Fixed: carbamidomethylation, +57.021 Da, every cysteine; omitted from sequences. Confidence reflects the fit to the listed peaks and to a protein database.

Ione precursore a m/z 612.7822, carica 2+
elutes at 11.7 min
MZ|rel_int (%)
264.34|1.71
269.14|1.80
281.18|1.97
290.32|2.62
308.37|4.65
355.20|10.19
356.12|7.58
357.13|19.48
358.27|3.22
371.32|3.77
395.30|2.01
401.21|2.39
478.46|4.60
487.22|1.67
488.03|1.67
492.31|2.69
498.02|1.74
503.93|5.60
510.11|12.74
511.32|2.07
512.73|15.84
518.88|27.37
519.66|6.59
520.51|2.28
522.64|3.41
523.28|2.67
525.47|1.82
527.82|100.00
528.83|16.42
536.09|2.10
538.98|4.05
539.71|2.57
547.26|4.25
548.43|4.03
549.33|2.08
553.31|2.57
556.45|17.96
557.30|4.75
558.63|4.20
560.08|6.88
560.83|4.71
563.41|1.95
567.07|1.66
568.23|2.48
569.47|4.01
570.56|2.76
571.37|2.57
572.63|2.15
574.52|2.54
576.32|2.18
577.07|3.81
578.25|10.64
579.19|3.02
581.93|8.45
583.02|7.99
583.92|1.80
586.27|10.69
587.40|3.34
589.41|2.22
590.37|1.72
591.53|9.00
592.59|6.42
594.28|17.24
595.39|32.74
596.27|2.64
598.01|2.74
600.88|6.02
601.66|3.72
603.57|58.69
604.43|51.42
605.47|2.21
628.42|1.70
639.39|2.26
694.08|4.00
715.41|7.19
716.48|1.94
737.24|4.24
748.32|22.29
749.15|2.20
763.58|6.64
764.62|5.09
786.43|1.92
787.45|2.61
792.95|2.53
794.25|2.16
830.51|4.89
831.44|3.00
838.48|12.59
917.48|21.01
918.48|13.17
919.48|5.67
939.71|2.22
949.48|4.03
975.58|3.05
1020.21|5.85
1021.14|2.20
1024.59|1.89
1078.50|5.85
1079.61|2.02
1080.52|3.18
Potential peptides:
1) LGHSDEFYEK (confidence 0.99)
Precursor error: +3.2 ppm; Matched intensity: 40%; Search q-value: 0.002; Protein: 60S_ribosomal_protein_-_putative (LINF_140006400, A0A6L0WVQ8); Protein positions: 58-67
Fragment annotation: {"290.32": "b3-H2O", "395.30": "b4", "492.31": "b5-H2O", "510.11": "b5", "518.88": "y8-H2O²⁺", "527.82": "y8²⁺", "556.45": "y9²⁺", "586.27": "y4", "587.40": "y4+i", "603.57": "precursor-H2O²⁺", "639.39": "b6", "715.41": "y5", "716.48": "y5+i", "830.51": "y6", "831.44": "y6+i", "917.48": "y7", "918.48": "y7+i", "949.48": "b8", "1078.50": "b9", "1079.61": "b9+i"}

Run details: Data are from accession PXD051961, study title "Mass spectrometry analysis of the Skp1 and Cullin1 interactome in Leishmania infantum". This one is from Leishmania infantum. Conditions of this sample: material: promastigote cells; genotype: 3xmyc-mCherry::SKP1 tagged; treatment: anti-myc pull-down, bait SKP1; extract: anti-myc immunoprecipitate, on-bead tryptic digest. The enzyme used for digestion was trypsin. Mass spectrometer: LTQ Orbitrap Velos. Fragmentation method: CID. Fragment m/z values are accurate only to about 0.5.